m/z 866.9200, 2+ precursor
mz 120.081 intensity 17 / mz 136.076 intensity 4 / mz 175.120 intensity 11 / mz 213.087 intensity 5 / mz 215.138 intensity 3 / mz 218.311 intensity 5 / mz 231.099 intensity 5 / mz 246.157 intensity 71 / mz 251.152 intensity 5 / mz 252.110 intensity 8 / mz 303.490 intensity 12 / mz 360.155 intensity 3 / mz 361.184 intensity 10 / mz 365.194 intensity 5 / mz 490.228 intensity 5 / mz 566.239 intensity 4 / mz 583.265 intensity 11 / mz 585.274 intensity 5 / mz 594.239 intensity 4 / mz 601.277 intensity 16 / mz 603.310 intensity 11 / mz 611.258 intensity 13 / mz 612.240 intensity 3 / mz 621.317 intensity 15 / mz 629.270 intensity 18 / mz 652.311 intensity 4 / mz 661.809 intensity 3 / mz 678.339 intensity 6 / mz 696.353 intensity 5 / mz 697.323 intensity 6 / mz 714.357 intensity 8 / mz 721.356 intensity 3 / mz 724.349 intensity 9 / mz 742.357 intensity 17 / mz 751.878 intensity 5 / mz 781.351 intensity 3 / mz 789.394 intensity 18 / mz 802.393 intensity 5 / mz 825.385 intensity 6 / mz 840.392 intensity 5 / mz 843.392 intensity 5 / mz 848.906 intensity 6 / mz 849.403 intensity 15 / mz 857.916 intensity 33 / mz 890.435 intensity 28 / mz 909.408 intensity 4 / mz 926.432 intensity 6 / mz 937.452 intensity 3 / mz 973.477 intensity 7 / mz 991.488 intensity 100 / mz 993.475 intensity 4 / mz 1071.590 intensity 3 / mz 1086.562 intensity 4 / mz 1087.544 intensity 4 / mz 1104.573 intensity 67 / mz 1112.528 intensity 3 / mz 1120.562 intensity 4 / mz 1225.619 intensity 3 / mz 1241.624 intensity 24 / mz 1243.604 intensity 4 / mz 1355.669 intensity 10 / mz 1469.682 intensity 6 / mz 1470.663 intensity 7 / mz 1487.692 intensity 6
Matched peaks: 175.120 -> y1 | 246.157 -> y2 | 361.184 -> y3 | 490.228 -> y4 | 603.310 -> y5 | 789.394 -> y6 | 890.435 -> y7 | 991.488 -> y8 | 1104.573 -> y9 | 1241.624 -> y10 | 621.317 -> y10^2 | 1355.669 -> y11 | 678.339 -> y11^2 | 751.878 -> y12^2 | 802.393 -> y13^2 | 231.099 -> b2 | 629.270 -> b5 | 742.357 -> b6 | 843.392 -> b7 | 1243.604 -> b10 | 1487.692 -> b12 | 973.477 -> y8-H2O | 1086.562 -> y9-H2O | 1087.544 -> y9-NH3 | 213.087 -> b2-H2O | 360.155 -> b3-H2O | 611.258 -> b5-H2O | 612.240 -> b5-NH3 | 724.349 -> b6-H2O | 825.385 -> b7-H2O | 926.432 -> b8-H2O | 1112.528 -> b9-H2O | 1225.619 -> b10-H2O | 1469.682 -> b12-H2O | 1470.663 -> b12-NH3 | 601.277 -> a5 | 714.357 -> a6 | 857.916 -> parent-H2O^2 | 215.138 -> int. LT | 251.152 -> int. HL | 252.110 -> int. NH | 365.194 -> int. NHL | 120.081 -> immonium F
Sequences that fit:
#1 ETFNHLTTWLEDAR | 99%
Molecular formula: C77H113N21O25
Calculated mass: 1731.8216 Da
Share of listed intensity explained: 84%
Backbone bonds with an ion: 13 of 13
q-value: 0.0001
Protein match: Ras-related protein Rab-2 (Rab2, O18333)
Residues: 92-105
Precursor neutral mass: 1731.825 Da
Residues the ladder does not order: none

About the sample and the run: The sample was obtained from Drosophila melanogaster. Sample details: material: cultured cells; medium: Schneider's Drosophila medium; time: 48 h. Peptides were produced with trypsin as the protease. The spectra come from Q Exactive HF, and fragmentation was by HCD.